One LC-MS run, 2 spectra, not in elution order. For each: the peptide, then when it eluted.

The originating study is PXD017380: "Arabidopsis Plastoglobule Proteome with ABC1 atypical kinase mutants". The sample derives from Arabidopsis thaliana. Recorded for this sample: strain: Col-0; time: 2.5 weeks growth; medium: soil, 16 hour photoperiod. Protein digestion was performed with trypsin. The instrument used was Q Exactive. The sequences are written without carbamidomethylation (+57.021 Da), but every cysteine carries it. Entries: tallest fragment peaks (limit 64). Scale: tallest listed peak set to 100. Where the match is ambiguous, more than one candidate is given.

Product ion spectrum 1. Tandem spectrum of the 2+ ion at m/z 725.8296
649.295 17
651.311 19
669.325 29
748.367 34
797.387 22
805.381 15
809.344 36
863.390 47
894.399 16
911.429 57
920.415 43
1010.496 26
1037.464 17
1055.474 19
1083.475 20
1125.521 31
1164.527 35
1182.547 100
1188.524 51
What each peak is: 1188.52: y11+, 669.33: b5+, 797.39: b7+ +GA, 911.43: b8+ +N, 1010.50: b9+ +V, 1125.52: b10+ +D, 1182.55: b11+ +G, 1055.47: y10-H2O+, 651.31: b5-H2O+, 894.40: b8-NH3+, 1164.53: b11-H2O+
Ranked matches: {"YVDKYGANVDGYS": "firm, 99%"}
RT (min): 29.5

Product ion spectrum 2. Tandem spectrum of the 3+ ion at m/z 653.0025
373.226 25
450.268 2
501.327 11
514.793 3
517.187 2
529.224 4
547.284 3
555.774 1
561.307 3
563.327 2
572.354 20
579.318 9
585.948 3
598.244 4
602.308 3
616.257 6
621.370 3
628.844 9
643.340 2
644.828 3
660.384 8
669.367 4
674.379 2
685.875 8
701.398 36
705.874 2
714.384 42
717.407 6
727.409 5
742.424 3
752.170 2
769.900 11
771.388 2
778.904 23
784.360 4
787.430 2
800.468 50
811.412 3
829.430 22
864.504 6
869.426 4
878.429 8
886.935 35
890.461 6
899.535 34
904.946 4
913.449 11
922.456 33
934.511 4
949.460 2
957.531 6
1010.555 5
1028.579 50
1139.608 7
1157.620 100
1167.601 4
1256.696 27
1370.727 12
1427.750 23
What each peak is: 373.23: y3+ +PTR, 501.33: y4+ +K, 572.35: y5+ +A, 701.40: y6+ +E, 800.47: y7+ +V, 899.54: y8+ +V, 450.27: y8++, 1028.58: y9+ +E, 514.79: y9++, 1157.62: y10+ +E, 579.32: y10++, 1256.70: y11+ +V, 628.84: y11++, 1370.73: y12+ +N, 685.88: y12++, 1427.75: y13+ +G, 714.38: y13++, 778.90: y14++ +E, 829.43: y15++ +T, 886.94: y16++ +D, 922.46: y17++ +A, 1010.56: y9-H2O+, 1139.61: y10-H2O+, 705.87: y13-NH3++, 769.90: y14-H2O++, 878.43: y16-NH3++, 913.45: y17-H2O++
Ranked matches: {"IADTEGNVEEVVEAKPTR": "firm, 99%"}
RT (min): 30.0